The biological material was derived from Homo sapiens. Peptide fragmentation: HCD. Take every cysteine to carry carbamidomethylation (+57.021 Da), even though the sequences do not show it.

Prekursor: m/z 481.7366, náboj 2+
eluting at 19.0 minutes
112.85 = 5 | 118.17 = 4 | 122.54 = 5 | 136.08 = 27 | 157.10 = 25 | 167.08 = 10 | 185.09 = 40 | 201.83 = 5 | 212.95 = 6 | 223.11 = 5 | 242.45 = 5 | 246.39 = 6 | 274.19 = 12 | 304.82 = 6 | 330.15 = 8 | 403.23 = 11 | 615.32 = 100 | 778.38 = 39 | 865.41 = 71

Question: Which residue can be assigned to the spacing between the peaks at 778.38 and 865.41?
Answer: It works out to 87.03, which fits serine (S) (residue mass 87.03).

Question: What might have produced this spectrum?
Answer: PSYPDEVR (prob. 99%)

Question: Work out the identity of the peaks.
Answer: y5 (615.32); y7 (865.41); b2 (185.09); y6 (778.38); imm Y (136.08); a2 (157.10); y2 (274.19); y3 (403.23); b2-H2O (167.08); b3-H2O (330.15)

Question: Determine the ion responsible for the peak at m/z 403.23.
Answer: m/z 403.23 corresponds to y3, i.e. the last 3 residues (EVR), charge 1+.

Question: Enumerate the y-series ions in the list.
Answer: y2, y3, y5, y6 and y7.

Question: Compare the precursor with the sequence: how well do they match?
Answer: The m/z should be 481.7325 in theory, so the error is +8.4 ppm.